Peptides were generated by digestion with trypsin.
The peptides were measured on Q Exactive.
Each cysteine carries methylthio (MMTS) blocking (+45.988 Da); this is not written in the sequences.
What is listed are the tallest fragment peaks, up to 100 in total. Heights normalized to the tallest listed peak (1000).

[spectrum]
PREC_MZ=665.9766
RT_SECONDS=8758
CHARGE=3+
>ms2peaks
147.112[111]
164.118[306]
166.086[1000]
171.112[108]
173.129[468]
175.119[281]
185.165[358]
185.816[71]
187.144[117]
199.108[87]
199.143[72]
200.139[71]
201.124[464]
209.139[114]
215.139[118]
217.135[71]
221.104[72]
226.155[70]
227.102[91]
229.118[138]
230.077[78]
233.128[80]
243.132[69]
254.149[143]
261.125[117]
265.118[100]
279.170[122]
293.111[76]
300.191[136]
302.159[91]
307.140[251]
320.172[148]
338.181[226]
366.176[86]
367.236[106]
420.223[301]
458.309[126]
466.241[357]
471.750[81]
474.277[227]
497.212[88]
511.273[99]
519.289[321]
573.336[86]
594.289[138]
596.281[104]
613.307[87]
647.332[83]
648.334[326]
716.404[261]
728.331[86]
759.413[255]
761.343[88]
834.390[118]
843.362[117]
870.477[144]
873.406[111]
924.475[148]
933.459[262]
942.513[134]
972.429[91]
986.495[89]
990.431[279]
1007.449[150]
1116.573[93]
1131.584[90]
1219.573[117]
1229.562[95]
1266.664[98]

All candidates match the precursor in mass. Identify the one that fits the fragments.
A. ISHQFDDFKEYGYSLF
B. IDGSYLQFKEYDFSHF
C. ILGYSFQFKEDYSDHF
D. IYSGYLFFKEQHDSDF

A - ISHQFDDFKEYGYSLF.

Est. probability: 99%
Peak assignments: y1+ = 166.086 | y2+ = 279.170 | b2+ = 201.124 | b3+ = 338.181 | b4+ = 466.241 | b5+ = 613.307 | b6+ = 728.331 | b7+ = 843.362 | b8+ = 990.431 | b3-H2O+ = 320.172 | b5-NH3+ = 596.281 | b8-H2O+ = 972.429 | b10-H2O+ = 1229.562 | a2+ = 173.129